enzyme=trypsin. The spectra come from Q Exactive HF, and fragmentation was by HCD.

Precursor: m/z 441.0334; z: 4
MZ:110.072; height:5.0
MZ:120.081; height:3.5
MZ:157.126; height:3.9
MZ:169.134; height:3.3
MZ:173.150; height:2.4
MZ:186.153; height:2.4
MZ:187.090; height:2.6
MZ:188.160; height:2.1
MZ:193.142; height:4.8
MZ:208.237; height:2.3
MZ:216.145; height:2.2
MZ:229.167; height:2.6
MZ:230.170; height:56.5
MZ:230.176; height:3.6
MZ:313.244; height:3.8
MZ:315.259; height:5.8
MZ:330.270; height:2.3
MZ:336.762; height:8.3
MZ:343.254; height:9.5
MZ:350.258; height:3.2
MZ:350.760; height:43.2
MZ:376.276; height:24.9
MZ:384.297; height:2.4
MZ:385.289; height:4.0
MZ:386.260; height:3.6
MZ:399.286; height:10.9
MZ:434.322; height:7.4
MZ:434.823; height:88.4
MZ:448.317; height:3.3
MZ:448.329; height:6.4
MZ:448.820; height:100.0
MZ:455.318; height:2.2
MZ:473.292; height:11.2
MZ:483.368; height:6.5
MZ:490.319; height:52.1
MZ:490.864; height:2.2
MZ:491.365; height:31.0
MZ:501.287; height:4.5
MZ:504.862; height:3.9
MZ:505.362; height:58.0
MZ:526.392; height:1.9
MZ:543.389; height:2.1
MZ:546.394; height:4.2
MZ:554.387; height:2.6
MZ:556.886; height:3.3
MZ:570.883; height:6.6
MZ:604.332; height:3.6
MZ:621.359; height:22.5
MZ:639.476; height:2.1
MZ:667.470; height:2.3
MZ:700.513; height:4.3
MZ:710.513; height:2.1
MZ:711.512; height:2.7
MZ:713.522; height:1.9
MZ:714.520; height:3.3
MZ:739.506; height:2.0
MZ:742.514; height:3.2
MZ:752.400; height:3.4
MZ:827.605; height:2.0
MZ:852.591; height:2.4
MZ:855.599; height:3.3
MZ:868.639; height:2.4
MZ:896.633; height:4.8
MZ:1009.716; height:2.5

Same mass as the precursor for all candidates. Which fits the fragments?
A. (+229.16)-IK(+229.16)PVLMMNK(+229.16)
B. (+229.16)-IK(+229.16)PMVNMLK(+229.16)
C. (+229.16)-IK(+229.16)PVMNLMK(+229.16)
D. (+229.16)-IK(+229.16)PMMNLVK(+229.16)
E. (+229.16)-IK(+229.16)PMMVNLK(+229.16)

A, which is (+229.16)-IK(+229.16)PVLMMNK(+229.16). The b and y ions that match come to 13 for A, 5 for B, 7 for C, 5 for D and 5 for E.

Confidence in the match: firm
Labelled peaks: y1 376.276; y2 490.319; y3 621.359; y4 752.400; b1 343.254; b2 700.513; b2²⁺ 350.760; b3²⁺ 399.286; b4 896.633; b4²⁺ 448.820; b5 1009.716; b5²⁺ 505.362; b6²⁺ 570.883; y2-NH3 473.292; y3-NH3 604.332; a1 315.259; a4 868.639; int(K(+229.16)P) 455.318; int(K(+229.16)PV) 554.387; int(K(+229.16)PVL) 667.470; intact tag 230.170